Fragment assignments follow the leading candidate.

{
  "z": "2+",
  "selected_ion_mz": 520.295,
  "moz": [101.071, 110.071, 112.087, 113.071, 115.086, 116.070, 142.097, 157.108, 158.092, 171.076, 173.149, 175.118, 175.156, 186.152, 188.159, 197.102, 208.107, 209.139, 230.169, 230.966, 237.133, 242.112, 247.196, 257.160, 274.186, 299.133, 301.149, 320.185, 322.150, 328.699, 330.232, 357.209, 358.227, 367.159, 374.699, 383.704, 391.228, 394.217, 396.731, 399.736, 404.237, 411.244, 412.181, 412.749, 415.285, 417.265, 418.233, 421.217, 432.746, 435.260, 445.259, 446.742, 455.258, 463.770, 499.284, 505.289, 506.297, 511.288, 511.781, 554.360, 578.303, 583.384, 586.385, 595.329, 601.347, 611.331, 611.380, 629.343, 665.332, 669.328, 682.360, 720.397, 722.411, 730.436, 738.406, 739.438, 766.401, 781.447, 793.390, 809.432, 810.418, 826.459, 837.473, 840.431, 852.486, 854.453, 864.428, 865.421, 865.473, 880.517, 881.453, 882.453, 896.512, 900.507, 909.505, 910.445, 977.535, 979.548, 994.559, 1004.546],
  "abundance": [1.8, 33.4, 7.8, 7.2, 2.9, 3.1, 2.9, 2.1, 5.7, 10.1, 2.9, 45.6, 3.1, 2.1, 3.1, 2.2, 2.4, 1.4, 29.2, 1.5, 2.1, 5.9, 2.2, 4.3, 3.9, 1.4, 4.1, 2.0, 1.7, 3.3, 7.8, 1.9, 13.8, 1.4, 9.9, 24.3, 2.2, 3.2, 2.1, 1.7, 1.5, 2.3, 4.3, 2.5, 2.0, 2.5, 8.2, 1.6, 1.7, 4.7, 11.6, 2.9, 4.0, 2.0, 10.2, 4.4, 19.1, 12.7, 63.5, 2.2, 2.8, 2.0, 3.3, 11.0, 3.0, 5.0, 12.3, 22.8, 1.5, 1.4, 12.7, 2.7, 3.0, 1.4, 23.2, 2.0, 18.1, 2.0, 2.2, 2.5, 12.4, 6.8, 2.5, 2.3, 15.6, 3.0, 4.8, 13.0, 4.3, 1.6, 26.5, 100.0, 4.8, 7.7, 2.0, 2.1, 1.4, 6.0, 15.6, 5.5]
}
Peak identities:
175.12 y1
274.19 y2
411.24 y3
595.33 y5
682.36 y6
358.23 b1
445.26 b2
629.34 b4
766.40 b5
383.70 b5²⁺
865.47 b6
157.11 y1-H2O
158.09 y1-NH3
257.16 y2-NH3
394.22 y3-NH3
578.30 y5-NH3
665.33 y6-NH3
611.33 b4-H2O
374.70 b5-H2O²⁺
330.23 a1
417.27 a2
601.35 a4
738.41 a5
837.47 a6
511.29 precursor-H2O²⁺
511.78 precursor-NH3²⁺
209.14 internal HV-CO
237.13 internal HV
322.15 internal PSH
421.22 internal PSHV
101.07 imm(Q)
110.07 imm(H)
112.09 imm(R-NH3)
230.17 tag ion
Rank 1: [+229.1629]-QSPSHVR, probability 0.95
PTMs: a TMT 6/10/11-plex tag on the N-terminus | Calculated monoisotopic mass: 1038.5773 Da | Intensity explained: 49% | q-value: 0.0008 | Protein: Hornerin (HRNR, Q86YZ3) | Position in protein: 305-311 | Taxon: Homo sapiens | Neutral mass: 1038.575 Da

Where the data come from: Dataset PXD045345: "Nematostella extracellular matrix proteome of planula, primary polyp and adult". Organism: Nematostella vectensis. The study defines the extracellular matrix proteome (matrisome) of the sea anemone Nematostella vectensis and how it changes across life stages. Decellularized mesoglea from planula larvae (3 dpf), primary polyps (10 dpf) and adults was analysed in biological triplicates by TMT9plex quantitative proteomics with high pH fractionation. Recorded for this sample: material: decellularized mesoglea (extracellular matrix). Proteins were digested with trypsin. The experiment used Q Exactive as its mass spectrometer.